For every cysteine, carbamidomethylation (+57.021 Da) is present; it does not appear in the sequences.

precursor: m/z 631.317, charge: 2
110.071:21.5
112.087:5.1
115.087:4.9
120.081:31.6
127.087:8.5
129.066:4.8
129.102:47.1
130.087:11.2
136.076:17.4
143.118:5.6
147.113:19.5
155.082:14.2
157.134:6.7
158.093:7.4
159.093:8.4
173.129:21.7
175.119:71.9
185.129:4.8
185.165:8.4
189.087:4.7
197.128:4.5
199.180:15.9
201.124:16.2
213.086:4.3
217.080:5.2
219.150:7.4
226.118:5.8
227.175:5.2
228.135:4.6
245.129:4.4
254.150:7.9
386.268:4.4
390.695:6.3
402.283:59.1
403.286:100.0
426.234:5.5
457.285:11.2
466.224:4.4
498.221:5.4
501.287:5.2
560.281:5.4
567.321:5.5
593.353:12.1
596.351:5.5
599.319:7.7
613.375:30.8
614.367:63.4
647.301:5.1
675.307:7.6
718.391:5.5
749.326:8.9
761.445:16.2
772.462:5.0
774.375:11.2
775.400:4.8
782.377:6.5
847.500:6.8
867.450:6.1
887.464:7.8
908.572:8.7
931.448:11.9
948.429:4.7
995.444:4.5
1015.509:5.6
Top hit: ASLAHLLDM[Oxidation]M[Oxidation]K (tentative)
What each peak is:
110.071:21.5 <imm(H)>
112.087:5.1 <?>
115.087:4.9 <?>
120.081:31.6 <?>
127.087:8.5 <?>
129.066:4.8 <?>
129.102:47.1 <y1-H2O+>
130.087:11.2 <y1-NH3+>
136.076:17.4 <?>
143.118:5.6 <?>
147.113:19.5 <y1+>
155.082:14.2 <?>
157.134:6.7 <?>
158.093:7.4 <?>
159.093:8.4 <?>
173.129:21.7 <?>
175.119:71.9 <?>
185.129:4.8 <?>
185.165:8.4 <?>
189.087:4.7 <?>
197.128:4.5 <?>
199.180:15.9 <?>
201.124:16.2 <?>
213.086:4.3 <?>
217.080:5.2 <?>
219.150:7.4 <?>
226.118:5.8 <?>
227.175:5.2 <?>
228.135:4.6 <?>
245.129:4.4 <?>
254.150:7.9 <b3-H2O+>
386.268:4.4 <?>
390.695:6.3 <?>
402.283:59.1 <?>
403.286:100.0 <?>
426.234:5.5 <?>
457.285:11.2 <?>
466.224:4.4 <?>
498.221:5.4 <?>
501.287:5.2 <?>
560.281:5.4 <?>
567.321:5.5 <?>
593.353:12.1 <?>
596.351:5.5 <?>
599.319:7.7 <prec-CH4SO++>
613.375:30.8 <?>
614.367:63.4 <?>
647.301:5.1 <?>
675.307:7.6 <?>
718.391:5.5 <?>
749.326:8.9 <?>
761.445:16.2 <?>
772.462:5.0 <?>
774.375:11.2 <?>
775.400:4.8 <?>
782.377:6.5 <y6+>
847.500:6.8 <?>
867.450:6.1 <?>
887.464:7.8 <?>
908.572:8.7 <?>
931.448:11.9 <?>
948.429:4.7 <?>
995.444:4.5 <?>
1015.509:5.6 <?>

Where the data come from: Species of origin: Homo sapiens. The sample: material: integrin adhesion complexes from keratinocytes; time: 72 h culture; extract: DTBP-crosslinked integrin adhesion complex isolation, in-gel trypsin digestion. Peptides were produced with trypsin as the protease. Acquisition instrument: Q Exactive HF.